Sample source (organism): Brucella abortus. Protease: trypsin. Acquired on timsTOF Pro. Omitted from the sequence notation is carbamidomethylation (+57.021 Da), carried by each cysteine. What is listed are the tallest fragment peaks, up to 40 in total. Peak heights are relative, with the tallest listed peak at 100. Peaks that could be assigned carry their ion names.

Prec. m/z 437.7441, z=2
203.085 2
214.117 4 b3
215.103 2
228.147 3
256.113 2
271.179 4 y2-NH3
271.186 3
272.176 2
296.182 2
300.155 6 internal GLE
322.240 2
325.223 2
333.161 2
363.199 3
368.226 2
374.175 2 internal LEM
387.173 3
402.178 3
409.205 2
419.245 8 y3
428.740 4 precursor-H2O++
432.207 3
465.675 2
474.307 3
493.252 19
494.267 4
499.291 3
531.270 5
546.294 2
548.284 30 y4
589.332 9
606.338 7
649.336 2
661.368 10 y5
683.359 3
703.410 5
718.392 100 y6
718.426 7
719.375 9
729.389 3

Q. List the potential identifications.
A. GVGLEMLR [99%]

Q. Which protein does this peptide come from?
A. UbiH, 2-octaprenyl-6-methoxyphenol hydroxylase (ubiH, Q577X2), residues 405 to 412.

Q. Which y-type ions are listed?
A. y3, y4, y5 and y6.